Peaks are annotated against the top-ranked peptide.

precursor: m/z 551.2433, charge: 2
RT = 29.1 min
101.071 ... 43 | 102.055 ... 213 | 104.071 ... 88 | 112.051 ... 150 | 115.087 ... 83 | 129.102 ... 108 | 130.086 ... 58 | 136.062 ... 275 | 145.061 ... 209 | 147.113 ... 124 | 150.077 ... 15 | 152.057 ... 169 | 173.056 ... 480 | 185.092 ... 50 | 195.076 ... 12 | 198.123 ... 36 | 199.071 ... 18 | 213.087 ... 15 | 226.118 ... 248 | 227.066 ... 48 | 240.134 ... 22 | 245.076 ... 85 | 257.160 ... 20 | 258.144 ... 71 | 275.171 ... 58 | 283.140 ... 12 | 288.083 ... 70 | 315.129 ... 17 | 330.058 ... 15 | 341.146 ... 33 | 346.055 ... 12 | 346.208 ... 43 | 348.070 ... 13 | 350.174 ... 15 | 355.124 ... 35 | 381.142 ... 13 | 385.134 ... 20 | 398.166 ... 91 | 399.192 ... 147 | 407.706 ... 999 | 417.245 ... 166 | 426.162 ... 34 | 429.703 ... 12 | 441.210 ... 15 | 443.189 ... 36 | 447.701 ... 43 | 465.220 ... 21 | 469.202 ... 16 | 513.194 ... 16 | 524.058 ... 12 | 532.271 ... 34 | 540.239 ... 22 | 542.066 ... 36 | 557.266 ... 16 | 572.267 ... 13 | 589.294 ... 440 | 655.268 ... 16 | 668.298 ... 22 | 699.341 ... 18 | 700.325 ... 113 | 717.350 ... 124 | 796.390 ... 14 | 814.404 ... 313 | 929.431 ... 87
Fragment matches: 147.113 y1 | 275.171 y2 | 346.208 y3 | 417.245 y4 | 532.271 y5 | 589.294 y6 | 717.350 y7 | 814.404 y8 | 407.706 y8 2+ | 929.431 y9 | 465.220 y9 2+ | 173.056 b1 | 288.083 b2 | 385.134 b3 | 513.194 b4 | 129.102 y1-H2O | 130.086 y1-NH3 | 257.160 y2-H2O | 258.144 y2-NH3 | 572.267 y6-NH3 | 699.341 y7-H2O | 700.325 y7-NH3 | 350.174 y7-H2O 2+ | 796.390 y8-H2O | 399.192 y8-NH3 2+ | 145.061 a1 | 185.092 int(DP-CO) | 198.123 int(PQ-CO) | 213.087 int(DP) | 226.118 int(PQ) | 283.140 int(PQG) | 315.129 int(GDAA) | 341.146 int(DPQ) | 398.166 int(DPQG) | 469.202 int(PQGDA) | 540.239 int(PQGDAA) | 101.071 imm. Q | 102.055 imm. E
Top hit: (carb)-EDPQGDAAQK
Probability correct: 99%
PTMs: carbamylation on the N-terminus; Chemical formula: C43H68N14O20; Calculated monoisotopic mass: 1100.4734 Da; Measured neutral mass: 1100.472 Da

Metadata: Sample source (organism): Homo sapiens. Conditions of this sample: method: Q Exactive. Fragmentation = HCD.